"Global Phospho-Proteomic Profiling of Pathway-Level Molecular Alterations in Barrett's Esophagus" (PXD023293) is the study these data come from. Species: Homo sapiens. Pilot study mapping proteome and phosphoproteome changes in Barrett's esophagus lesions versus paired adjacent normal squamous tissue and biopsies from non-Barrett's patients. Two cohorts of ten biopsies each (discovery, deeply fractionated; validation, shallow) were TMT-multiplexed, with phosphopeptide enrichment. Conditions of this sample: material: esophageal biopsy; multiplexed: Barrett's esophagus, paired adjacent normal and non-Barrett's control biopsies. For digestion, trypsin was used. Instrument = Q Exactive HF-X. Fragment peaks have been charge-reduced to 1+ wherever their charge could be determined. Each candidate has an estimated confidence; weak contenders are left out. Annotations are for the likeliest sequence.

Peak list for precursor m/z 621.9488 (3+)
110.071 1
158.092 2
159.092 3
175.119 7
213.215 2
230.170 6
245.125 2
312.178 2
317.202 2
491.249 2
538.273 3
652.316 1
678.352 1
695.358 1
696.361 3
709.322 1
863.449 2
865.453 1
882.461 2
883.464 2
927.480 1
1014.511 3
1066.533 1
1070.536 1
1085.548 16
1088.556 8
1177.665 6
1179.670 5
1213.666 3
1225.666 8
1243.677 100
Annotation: {"y1 +R": 175.12, "y2 +H": 312.18, "y4 +PE": 538.27, "y5 +N": 652.32, "b2 +[TMT6plex]-TC[Carbamidomethyl]": 491.25, "b4 +MS": 709.32, "y1-NH3": 158.09, "imm(H)": 110.07, "imm(W)": 159.09, "intact tag": 230.17}
Possible identities:
* [TMT6plex]-TC[Carbamidomethyl]MSESTWNPEHR, 0.90
Modifications: a TMT 6/10/11-plex tag on the N-terminus and carbamidomethylation on C2
Error: +0.2 ppm
Matched intensity: 14%
Cleavages seen: 6 of 12
Taxon: Homo sapiens
Neutral mass: 1862.825 Da
Order not fixed by the main ion series: T1-C2, M3-S4, E5-W8, P10-E11